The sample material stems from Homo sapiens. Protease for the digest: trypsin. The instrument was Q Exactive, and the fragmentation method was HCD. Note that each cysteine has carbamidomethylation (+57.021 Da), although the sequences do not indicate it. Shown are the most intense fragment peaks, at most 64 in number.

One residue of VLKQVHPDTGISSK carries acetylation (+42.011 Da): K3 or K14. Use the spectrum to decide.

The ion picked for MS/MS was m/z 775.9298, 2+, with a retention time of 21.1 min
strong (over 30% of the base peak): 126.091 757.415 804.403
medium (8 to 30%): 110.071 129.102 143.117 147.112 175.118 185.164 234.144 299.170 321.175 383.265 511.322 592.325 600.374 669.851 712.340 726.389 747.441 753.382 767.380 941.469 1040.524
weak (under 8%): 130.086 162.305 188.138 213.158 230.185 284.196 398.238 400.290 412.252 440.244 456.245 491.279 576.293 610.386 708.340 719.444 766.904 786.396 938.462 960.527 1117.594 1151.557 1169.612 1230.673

The site that agrees with y3 at 321.175, b3 at 383.265 and y8 at 804.403 is K3 and not K14. The site is K3: VLK[Acetyl]QVHPDTGISSK.

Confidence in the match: 0.90
Assigned peaks: 147.112: y1, 234.144: y2, 321.175: y3, 491.279: y5, 592.325: y6, 804.403: y8, 941.469: y9, 1040.524: y10, 669.851: y12++, 726.389: y13++, 213.158: b2, 383.265: b3, 511.322: b4, 610.386: b5, 747.441: b6, 1117.594: b10, 1230.673: b11, 129.102: y1-H2O, 130.086: y1-NH3, 786.396: y8-H2O, 1151.557: y11-NH3, 185.164: a2, 284.196: LK[Acetyl] internal, 299.170: K[Acetyl]Q internal, 398.238: K[Acetyl]QV internal, 412.252: LK[Acetyl]Q internal, 110.071: immonium H, 126.091: immonium K(ac)-NH3, 143.117: immonium K(ac)